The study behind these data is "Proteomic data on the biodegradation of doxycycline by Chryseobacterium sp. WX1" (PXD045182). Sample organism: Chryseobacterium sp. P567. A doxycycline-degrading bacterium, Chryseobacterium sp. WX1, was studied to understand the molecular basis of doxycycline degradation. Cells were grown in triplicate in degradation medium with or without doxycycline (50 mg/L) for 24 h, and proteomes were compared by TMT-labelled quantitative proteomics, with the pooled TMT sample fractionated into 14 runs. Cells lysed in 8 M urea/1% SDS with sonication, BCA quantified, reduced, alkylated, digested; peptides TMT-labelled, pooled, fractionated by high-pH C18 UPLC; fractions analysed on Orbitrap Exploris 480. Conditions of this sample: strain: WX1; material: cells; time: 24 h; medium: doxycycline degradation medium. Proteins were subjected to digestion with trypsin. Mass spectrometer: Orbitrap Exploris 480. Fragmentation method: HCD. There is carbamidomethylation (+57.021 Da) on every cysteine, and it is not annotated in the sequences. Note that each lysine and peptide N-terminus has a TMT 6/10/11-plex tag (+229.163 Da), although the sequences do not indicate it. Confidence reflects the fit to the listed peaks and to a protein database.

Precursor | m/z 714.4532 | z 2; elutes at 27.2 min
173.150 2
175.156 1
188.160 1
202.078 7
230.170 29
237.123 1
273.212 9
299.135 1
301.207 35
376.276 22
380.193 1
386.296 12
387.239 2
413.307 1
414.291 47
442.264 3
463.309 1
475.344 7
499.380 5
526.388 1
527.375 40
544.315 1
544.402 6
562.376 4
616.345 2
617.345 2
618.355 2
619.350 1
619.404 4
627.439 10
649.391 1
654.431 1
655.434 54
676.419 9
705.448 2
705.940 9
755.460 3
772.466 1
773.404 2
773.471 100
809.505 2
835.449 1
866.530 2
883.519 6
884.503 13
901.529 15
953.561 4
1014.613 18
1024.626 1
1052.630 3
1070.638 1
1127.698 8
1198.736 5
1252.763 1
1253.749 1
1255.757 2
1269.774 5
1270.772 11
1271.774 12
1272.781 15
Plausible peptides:
#1 AIIQPGGSVK (near certain, 99%)
Modified residues: only the fixed ones
Precursor error: +0.4 ppm
Share of listed intensity explained: 84%
Bonds covered: 9 of 9
Precursor neutral mass: 1426.892 Da
Residues the ladder does not order: none
Explained peaks: 773.471 = y6; 655.434 = b4; 414.291 = b2; 527.375 = b3; 301.207 = b1; 230.170 = cleaved tag; 376.276 = y1; 1014.613 = y8; 901.529 = y7; 884.503 = y7-NH3; 386.296 = a2; 627.439 = a4; 705.940 = p-NH3(2+); 676.419 = y5; 273.212 = a1; 1127.698 = y9; 475.344 = y2; 883.519 = y7-H2O; 499.380 = a3; 619.404 = y4; 562.376 = y3; 953.561 = b8; 1052.630 = b9; 755.460 = y6-H2O; 442.264 = y7-H2O(2+); 705.448 = p-H2O(2+); 387.239 = y6(2+); 866.530 = b7; 809.505 = b6; 299.135 = internal PGGS